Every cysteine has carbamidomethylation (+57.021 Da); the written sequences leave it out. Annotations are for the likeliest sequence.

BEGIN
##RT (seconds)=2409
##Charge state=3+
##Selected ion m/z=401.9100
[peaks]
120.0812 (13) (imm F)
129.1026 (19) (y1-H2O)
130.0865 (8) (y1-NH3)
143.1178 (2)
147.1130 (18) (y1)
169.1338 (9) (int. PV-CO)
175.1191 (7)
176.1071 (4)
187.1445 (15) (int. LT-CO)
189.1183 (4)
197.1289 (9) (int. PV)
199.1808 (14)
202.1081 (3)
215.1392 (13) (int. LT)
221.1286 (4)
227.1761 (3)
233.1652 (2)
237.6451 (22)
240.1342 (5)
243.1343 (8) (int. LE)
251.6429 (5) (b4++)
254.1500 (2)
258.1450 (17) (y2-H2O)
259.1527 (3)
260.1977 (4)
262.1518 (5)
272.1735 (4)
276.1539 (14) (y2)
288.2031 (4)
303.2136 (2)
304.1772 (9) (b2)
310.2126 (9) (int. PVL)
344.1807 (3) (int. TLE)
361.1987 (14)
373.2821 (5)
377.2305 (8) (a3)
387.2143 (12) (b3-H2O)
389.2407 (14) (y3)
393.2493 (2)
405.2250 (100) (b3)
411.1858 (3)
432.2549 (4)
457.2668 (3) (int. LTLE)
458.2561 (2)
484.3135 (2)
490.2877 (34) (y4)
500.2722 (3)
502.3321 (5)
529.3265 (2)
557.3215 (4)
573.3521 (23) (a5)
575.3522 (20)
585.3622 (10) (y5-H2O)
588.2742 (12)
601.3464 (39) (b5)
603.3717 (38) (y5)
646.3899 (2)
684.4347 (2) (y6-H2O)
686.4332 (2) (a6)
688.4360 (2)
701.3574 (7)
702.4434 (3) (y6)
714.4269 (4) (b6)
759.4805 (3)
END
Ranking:
1. RFTPVLTLEK (99%)
Monoisotopic mass: 1202.7023 Da
Explained intensity: 71%
From protein: G protein-activated inward rectifier potassium channel 4 (KCNJ5, P48544)
Organism: Homo sapiens
Order not shown by the fragments: R1-F2

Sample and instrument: The sample was prepared from Homo sapiens. Spectra were acquired by HCD fragmentation.